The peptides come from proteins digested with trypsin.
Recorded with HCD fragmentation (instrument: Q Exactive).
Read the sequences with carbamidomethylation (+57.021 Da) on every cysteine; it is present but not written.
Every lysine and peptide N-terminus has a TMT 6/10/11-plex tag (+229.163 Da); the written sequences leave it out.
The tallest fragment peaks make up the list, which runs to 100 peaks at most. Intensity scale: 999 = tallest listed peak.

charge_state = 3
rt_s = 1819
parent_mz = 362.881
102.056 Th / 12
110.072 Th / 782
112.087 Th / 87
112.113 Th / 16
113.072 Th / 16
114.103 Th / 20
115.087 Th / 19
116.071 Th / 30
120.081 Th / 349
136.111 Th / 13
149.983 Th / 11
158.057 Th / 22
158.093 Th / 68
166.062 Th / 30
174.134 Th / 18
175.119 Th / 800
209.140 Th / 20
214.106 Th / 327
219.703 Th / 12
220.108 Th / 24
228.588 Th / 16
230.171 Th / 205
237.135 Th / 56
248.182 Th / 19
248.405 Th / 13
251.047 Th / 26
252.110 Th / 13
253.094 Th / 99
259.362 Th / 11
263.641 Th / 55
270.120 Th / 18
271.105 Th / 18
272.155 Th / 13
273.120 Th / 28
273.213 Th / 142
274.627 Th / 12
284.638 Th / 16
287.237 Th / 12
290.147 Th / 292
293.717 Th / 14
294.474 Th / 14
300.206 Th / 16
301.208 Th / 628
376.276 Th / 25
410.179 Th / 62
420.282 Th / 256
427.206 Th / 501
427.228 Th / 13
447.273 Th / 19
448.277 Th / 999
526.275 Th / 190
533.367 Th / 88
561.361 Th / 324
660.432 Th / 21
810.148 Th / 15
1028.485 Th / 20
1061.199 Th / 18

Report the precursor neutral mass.
1085.621 Da, obtained as 3 × (m/z − 1.00728).

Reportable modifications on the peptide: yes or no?
No, nothing to report.

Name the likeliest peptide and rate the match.
AFLVHDR 0.99

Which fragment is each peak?
175.119 is y1 | 290.147 is y2 | 427.206 is y3 | 214.106 is y3 2+ | 526.275 is y4 | 263.641 is y4 2+ | 301.208 is b1 | 448.277 is b2 | 561.361 is b3 | 660.432 is b4 | 158.093 is y1-NH3 | 273.120 is y2-NH3 | 410.179 is y3-NH3 | 273.213 is a1 | 420.282 is a2 | 533.367 is a3 | 209.140 is VH-CO internal | 237.135 is VH internal | 253.094 is HD internal | 110.072 is imm. H | 112.087 is imm. R-NH3 | 120.081 is imm. F | 230.171 is intact tag

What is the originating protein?
Complement component C7 (c7b, I3K4P3), residues 251 to 257.

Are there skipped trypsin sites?
Zero missed sites.